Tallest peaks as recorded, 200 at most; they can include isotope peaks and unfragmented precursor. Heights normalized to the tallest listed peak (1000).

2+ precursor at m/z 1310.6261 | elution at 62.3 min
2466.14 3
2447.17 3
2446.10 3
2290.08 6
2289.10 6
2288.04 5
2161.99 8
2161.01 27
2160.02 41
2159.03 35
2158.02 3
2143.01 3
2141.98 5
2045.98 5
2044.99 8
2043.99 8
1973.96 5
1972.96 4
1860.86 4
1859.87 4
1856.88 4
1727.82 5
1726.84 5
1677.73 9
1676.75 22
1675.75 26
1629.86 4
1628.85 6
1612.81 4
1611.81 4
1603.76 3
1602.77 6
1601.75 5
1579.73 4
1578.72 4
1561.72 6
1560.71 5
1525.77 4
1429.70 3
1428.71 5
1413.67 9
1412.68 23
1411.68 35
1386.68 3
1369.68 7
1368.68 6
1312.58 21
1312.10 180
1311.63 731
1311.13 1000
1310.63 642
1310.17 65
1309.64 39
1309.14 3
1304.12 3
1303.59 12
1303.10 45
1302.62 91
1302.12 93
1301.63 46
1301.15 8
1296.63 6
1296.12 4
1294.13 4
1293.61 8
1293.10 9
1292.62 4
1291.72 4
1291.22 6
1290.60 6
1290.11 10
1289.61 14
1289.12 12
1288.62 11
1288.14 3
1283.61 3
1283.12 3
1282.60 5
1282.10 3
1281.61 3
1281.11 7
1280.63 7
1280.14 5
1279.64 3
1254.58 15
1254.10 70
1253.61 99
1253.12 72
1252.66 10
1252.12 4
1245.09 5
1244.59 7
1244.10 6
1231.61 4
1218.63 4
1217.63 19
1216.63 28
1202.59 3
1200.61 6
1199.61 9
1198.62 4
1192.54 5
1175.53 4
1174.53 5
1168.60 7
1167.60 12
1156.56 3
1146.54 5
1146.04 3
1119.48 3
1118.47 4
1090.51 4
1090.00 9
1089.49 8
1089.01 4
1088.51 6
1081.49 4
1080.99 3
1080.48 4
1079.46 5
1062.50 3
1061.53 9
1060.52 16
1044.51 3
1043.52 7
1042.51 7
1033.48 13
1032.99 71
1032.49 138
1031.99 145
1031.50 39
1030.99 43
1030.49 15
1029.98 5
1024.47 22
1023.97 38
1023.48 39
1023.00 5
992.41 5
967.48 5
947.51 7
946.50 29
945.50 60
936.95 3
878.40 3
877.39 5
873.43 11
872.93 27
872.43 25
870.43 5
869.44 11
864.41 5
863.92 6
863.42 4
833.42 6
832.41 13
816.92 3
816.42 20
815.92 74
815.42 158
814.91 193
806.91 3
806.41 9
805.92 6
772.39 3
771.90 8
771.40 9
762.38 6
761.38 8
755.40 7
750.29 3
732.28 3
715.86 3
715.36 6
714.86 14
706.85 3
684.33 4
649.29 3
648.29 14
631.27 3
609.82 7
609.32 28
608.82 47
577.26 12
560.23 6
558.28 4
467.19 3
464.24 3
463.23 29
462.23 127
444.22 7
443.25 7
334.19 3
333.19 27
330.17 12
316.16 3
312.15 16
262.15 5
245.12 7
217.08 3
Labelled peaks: 262.15: y2 +SR, 333.19: y3 +A, 462.23: y4 +E, 577.26: y5 +D, 648.29: y6 +A, 761.38: y7 +L, 832.41: y8 +A, 945.50: y9 +L, 1060.52: y10 +D, 1216.63: y11 +R, 608.82: y11^2+, 1428.71: y13 +PD, 714.86: y13^2+, 771.40: y14^2+ +L, 814.91: y15^2+ +S, 872.43: y16^2+ +D, 936.95: y17^2+ +E, 1031.99: y18^2+ +W[+3.9949], 1089.49: y19^2+ +D, 1146.04: y20^2+ +L, 1202.59: y21^2+ +I, 1253.12: y22^2+ +T, 217.08: b2 +DT, 330.17: b3 +I, 443.25: b4 +L, 558.28: b5 +D, 877.39: b7 +W[+3.9949]E, 992.41: b8 +D, 1079.46: b9 +S, 1192.54: b10 +L, 1560.71: b13 +PDR, 1675.75: b14 +D, 1859.87: b16 +LA, 1972.96: b17 +L, 2043.99: b18 +A, 2159.03: b19 +D, 2288.04: b20 +E, 245.12: y2-17, 316.16: y3-17, 444.22: y4-18, 560.23: y5-17, 631.27: y6-17, 1042.51: y10-18, 1198.62: y11-18, 1411.68: y13-17, 1611.81: y15-17, 805.92: y15-18^2+, 1726.84: y16-17, 863.42: y16-18^2+, 863.92: y16-17^2+, 1023.48: y18-17^2+, 1244.10: y22-18^2+, 312.15: b3-18, 1174.53: b10-18, 2141.98: b19-17, 1302.12: prec-17^2+, 1310.63: prec^2+, 334.19: y3 M+1, 463.23: y4 M+1, 464.24: y4 M+2, 609.32: y11^2+ M+1, 609.82: y11^2+ M+2, 649.29: y6 M+1, 715.36: y13^2+ M+1, 715.86: y13^2+ M+2, 762.38: y7 M+1, 771.90: y14^2+ M+1, 772.39: y14^2+ M+2, 806.41: y15-18^2+ M+1, 806.91: y15-18^2+ M+2, 815.42: y15^2+ M+1, 815.92: y15^2+ M+2, 816.42: y15^2+ M+3, 833.42: y8 M+1, 864.41: y16-17^2+ M+1, 872.93: y16^2+ M+1, 873.43: y16^2+ M+2, 878.40: b7 M+1, 946.50: y9 M+1, 947.51: y9 M+2, 1023.97: y18-17^2+ M+1, 1024.47: y18-17^2+ M+2, 1032.49: y18^2+ M+1, 1032.99: y18^2+ M+2, 1033.48: y18^2+ M+3, 1061.53: y10 M+1, 1090.00: y19^2+ M+1, 1090.51: y19^2+ M+2, 1146.54: y20^2+ M+1, 1175.53: b10-18 M+1, 1217.63: y11 M+1, 1218.63: y11 M+2, 1244.59: y22-18^2+ M+1, 1245.09: y22-18^2+ M+2, 1253.61: y22^2+ M+1, 1254.10: y22^2+ M+2, 1302.62: prec-17^2+ M+1, 1311.13: prec^2+ M+1, 1311.63: prec^2+ M+2, 1412.68: y13-17 M+1, 1429.70: y13 M+1, 1561.72: b13 M+1, 1612.81: y15-17 M+1, 1676.75: b14 M+1, 1860.86: b16 M+1, 1973.96: b17 M+1, 2044.99: b18 M+1, 2045.98: b18 M+2, 2160.02: b19 M+1, 2161.01: b19 M+2
Likeliest peptide: DTILDW[+3.9949]EDSLPDRDLALADEASR - good, 90%
Molecular formula: C110H174N30O44
Precursor mass error: +2.9 ppm
Protein's organism: Homo sapiens
Observed mass: 2619.238 Da
Residues the ladder does not order: P11-D12, S22-R23

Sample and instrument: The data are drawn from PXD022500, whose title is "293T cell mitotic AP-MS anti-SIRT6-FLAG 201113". The sample was obtained from Homo sapiens. Conditions of this sample: strain: HEK293T; material: cells; treatment: paclitaxel (mitotic arrest); time: mitosis; medium: DMEM with 10% fetal bovine serum; extract: anti-FLAG immunoprecipitation, in-gel digest. The digest was prepared with trypsin. How were the spectra acquired? On Q Exactive HF, using HCD.